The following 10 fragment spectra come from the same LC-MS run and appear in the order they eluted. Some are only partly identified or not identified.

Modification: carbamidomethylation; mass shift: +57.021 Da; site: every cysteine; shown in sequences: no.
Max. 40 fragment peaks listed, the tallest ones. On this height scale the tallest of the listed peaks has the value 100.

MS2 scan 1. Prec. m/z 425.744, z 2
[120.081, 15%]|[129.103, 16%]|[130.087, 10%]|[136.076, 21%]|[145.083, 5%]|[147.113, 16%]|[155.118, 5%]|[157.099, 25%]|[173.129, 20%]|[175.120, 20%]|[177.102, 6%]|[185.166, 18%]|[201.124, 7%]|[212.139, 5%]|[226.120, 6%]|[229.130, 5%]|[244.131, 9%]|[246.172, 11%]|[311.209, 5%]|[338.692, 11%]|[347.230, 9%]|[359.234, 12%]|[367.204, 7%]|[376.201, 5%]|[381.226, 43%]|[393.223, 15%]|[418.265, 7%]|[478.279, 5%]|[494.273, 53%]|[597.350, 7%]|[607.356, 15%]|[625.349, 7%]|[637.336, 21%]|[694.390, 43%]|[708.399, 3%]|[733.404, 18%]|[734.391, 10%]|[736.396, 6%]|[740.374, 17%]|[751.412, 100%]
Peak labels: -
Match: unassigned

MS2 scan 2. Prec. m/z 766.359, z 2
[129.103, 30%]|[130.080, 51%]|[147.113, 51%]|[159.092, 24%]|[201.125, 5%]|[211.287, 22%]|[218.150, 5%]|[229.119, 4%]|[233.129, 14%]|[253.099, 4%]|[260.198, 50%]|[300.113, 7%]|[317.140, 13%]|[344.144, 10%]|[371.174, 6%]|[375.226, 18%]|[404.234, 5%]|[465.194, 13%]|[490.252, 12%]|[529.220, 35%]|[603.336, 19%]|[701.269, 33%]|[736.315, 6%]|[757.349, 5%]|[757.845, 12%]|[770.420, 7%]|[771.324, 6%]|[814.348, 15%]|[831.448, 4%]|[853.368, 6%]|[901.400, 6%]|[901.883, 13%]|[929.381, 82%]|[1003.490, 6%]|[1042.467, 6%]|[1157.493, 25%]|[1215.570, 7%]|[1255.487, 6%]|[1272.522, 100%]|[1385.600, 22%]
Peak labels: -
Match: unknown

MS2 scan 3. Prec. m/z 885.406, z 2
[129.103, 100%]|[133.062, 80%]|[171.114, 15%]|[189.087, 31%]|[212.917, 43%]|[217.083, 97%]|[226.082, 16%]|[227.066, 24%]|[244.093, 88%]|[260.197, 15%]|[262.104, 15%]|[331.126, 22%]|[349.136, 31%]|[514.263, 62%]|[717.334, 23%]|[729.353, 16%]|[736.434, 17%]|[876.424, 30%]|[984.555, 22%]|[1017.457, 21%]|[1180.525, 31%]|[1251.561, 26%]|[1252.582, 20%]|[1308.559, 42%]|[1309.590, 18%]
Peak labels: -
Match: not identified

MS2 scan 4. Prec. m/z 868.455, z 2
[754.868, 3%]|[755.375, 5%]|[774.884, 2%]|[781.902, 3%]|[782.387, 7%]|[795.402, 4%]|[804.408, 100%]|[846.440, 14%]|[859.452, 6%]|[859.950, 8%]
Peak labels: -
Match: none found

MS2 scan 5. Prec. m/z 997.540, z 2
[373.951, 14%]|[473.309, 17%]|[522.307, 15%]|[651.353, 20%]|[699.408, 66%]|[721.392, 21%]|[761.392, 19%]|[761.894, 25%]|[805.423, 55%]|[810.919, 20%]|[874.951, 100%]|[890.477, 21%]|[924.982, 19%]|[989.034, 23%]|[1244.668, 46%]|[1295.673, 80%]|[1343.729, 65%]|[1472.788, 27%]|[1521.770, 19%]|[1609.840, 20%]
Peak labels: -
Match: no peptide assigned

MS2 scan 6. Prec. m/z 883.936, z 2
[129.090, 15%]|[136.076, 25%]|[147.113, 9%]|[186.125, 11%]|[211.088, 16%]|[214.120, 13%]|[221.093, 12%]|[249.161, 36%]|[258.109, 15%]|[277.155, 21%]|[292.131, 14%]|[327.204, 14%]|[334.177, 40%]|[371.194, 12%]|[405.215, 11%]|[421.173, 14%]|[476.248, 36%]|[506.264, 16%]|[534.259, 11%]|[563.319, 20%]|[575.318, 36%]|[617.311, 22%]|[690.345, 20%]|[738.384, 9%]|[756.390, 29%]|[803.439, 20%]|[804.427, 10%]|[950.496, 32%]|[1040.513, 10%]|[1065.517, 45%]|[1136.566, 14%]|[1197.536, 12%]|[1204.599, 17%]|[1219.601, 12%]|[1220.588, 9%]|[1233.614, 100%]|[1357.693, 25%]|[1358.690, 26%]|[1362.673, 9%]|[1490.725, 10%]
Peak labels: -
Match: unknown

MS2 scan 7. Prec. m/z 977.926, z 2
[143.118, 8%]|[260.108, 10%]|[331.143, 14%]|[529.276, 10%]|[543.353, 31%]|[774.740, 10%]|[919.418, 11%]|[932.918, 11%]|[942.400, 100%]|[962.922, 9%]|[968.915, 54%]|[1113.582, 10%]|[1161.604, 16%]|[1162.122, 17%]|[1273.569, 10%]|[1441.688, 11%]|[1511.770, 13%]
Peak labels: -
Match: unidentified

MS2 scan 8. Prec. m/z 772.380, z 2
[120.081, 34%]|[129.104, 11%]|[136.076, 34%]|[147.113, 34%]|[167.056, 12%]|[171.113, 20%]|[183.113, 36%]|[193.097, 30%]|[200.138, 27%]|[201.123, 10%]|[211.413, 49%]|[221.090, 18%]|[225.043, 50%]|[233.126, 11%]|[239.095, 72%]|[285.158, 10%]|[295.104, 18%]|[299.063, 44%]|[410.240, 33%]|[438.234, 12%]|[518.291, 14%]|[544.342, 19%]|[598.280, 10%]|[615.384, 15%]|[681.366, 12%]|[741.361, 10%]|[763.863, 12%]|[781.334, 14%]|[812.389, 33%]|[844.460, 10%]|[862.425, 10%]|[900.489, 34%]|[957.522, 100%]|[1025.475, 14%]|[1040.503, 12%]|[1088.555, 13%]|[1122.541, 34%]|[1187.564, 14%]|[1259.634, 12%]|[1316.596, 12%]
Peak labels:
imm. F: 120.081
imm. Y: 136.076
y1: 147.113
a2: 200.138
y6: 518.291
y7: 681.366
precursor-17^2: 763.863
y8: 812.389
y10: 1040.503
y11: 1187.564
y12: 1316.596
Match: QVEFDIMYGAGVSK
P(correct): 0.85
Alternative assignments: nothing close
Modifications: none
Intensity explained: 25%
Bonds covered: 7 of 13
Order not shown by the fragments: Q1-V2, D5-I6, G9-S13

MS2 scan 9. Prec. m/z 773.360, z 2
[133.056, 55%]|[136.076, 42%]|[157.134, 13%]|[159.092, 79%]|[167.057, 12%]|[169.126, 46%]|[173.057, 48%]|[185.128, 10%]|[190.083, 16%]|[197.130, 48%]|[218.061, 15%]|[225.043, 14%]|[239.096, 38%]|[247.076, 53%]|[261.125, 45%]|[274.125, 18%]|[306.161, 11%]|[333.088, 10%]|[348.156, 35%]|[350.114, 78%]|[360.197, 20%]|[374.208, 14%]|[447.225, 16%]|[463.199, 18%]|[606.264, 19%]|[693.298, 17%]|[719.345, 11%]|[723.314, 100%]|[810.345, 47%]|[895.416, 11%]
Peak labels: -
Match: unknown

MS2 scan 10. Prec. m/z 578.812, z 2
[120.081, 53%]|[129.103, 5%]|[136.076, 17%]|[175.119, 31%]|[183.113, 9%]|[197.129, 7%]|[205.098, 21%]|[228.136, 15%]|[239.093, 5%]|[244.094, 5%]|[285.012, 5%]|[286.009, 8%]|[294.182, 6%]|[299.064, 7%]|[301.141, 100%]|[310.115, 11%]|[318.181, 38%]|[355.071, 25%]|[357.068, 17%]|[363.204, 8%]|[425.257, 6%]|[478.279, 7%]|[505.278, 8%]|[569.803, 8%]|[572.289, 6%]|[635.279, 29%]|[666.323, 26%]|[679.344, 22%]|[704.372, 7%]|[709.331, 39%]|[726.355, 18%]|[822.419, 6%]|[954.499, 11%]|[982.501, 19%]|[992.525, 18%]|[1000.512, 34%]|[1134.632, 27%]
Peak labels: -
Match: unassigned

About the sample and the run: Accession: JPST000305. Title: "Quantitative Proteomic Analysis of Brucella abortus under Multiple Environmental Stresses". Source species: Brucella abortus. Experimental condition: strain: 104-M; material: cells. The protein sample was treated with trypsin for digestion. For these measurements the instrument was Q Exactive.